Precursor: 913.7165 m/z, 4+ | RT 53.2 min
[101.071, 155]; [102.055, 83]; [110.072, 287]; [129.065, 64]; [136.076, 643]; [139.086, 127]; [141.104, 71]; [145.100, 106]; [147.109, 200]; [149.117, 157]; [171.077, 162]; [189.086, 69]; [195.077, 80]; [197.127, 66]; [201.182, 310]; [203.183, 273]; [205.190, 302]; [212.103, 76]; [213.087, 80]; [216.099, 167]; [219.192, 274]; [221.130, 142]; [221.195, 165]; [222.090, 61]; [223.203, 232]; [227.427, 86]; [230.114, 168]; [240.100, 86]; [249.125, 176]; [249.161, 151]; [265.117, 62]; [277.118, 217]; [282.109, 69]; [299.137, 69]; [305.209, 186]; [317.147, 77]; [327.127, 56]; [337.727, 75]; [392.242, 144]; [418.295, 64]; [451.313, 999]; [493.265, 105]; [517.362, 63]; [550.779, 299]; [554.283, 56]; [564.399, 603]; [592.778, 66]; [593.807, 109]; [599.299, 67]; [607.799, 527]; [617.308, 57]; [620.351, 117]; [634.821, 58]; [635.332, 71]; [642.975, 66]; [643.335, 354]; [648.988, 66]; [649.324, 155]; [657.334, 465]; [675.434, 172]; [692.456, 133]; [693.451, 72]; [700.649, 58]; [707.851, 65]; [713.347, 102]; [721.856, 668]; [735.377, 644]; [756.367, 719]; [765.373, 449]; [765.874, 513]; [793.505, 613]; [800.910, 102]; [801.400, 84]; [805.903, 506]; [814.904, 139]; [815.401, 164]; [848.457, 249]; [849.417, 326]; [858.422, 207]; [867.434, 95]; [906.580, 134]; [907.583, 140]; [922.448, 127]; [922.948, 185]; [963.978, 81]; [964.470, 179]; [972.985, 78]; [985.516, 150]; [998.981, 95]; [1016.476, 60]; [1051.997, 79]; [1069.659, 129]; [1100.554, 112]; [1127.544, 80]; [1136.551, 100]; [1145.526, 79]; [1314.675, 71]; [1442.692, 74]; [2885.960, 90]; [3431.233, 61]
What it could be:
1) [iTRAQ8plex]-SVEDLHN[Deamidated]NVESVSQTSSSTFEYITQLK[iTRAQ8plex] (high)
Calculated mass: 3650.8413 Da
Precursor error: -1.2 ppm
Matched intensity: 70%
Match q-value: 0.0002
Source protein: Fibrinogen beta chain (FGB, A0A452ENA3)
Location: 129-155
Precursor neutral mass: 3650.837 Da
Order not fixed by the main ion series: V2-E3, S17-E21
Interpreted peaks: 101.07 Q immonium, 102.06 E immonium, 110.07 H immonium, 136.08 Y immonium, 171.08 internal-TS-H2O, 189.09 internal-TS, 212.10 internal-QT-H2O, 216.10 internal-SQ, 221.13 internal-TF-CO, 230.11 internal-QT, 249.13 internal-TF, 277.12 internal-FE, 305.21 tag ion, 317.15 internal-SQT, 392.24 b_1, 451.31 y_1, 493.27 b_6++, 550.78 b_7++, 564.40 y_2, 607.80 b_8++, 620.35 b_3, 657.33 b_9++, 675.43 y_3-NH3, 692.46 y_3, 713.35 b_10-NH3++, 721.86 b_10++, 735.38 b_4, 756.37 b_11-H2O++, 765.37 b_11++, 765.87 b_11++ isotope, 793.51 y_4, 805.90 b_12-H2O++, 814.90 b_12++, 815.40 b_12++ isotope, 848.46 b_5, 849.42 b_13-H2O++, 858.42 b_13++, 906.58 y_5, 907.58 y_5 isotope, 922.45 b_14++, 922.95 b_14++ isotope, 963.98 b_15-H2O++, 964.47 b_15-NH3++, 972.99 b_15++, 985.52 b_6, 1016.48 b_16++, 1069.66 y_6, 1100.55 b_7, 1145.53 b_19-NH3++, 1442.69 b_10

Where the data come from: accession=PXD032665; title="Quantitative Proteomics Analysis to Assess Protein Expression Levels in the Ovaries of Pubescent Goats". The origin of the sample is Capra hircus. Peptides were produced with trypsin as the protease. MS used: Q Exactive HF.